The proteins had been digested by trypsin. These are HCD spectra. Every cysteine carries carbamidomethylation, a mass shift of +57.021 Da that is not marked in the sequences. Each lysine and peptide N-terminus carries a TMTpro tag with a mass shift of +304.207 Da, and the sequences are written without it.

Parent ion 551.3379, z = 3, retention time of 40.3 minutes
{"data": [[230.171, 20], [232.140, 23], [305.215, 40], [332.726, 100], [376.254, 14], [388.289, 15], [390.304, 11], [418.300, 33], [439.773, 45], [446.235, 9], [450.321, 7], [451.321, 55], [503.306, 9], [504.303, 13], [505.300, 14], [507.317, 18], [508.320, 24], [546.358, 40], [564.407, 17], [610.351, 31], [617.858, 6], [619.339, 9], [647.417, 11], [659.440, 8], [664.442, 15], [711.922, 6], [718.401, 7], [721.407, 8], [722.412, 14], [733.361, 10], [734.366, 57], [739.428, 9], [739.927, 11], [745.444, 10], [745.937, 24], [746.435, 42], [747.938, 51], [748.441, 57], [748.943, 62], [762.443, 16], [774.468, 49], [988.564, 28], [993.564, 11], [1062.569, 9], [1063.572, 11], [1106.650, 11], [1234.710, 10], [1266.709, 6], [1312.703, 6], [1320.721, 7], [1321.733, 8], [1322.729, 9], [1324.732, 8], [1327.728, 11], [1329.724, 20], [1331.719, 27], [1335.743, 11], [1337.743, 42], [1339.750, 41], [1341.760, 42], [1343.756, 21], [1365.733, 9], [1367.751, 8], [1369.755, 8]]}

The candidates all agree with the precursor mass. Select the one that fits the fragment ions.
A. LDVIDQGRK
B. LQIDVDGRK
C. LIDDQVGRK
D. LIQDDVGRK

B fits best. Matched fragment ions of the b and y series: 7 for A, 13 for B, 7 for C and 11 for D.

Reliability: 0.99
Interpreted peaks: y1+ +K (451.321), y3+ +GR (664.442), y3++ (332.726), y5++ +VD (439.773), y6+ +D (993.564), y7+ +I (1106.650), y8+ +Q (1234.710), y8++ (617.858), b1+ +L (418.300), b2+ +Q (546.358), b3+ +I (659.440), b4+ +D (774.468), b6+ +VD (988.564), y3-NH3+ (647.417), y4-NH3+ (762.443), a1+ (390.304), intact tag (305.215)